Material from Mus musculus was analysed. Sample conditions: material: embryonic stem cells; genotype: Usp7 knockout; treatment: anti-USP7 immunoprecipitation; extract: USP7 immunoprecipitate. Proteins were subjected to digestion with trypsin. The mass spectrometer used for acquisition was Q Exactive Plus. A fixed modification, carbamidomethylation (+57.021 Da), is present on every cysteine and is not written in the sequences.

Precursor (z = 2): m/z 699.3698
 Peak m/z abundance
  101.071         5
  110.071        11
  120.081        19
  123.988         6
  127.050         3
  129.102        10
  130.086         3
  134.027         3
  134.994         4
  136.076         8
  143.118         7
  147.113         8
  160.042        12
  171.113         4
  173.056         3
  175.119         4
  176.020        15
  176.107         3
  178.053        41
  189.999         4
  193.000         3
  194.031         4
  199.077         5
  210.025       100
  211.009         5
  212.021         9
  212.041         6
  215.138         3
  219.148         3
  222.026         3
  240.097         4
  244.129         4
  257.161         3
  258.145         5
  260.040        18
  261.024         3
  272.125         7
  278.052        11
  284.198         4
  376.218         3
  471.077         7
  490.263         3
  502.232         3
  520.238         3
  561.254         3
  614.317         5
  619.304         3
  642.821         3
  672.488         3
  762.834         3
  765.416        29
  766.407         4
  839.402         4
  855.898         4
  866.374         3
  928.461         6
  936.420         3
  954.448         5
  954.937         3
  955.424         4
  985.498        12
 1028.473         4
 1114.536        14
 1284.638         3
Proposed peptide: LGIEGYPTYKEK [0.99]
Formula: C65H100N14O20
Theoretical neutral mass: 1396.7238 Da
Precursor mass error: +0.9 ppm
Intensity explained: 25%
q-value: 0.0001
Source protein: BTB/POZ domain-containing protein 10 (Btbd10, Q80X66)
Protein positions: 369-380
Taxon: Mus musculus
Annotation: 129.102: y1-H2O, 130.086: y1-NH3, 136.076: immonium Y, 143.118: a2, 147.113: y1, 171.113: b2, 258.145: y2-H2O, 284.198: b3, 490.263: internal-PTYK, 614.317: y10^2+, 619.304: internal-PTYKE, 642.821: y11^2+, 765.416: y6, 928.461: y7, 985.498: y8, 1114.536: y9, 1284.638: y11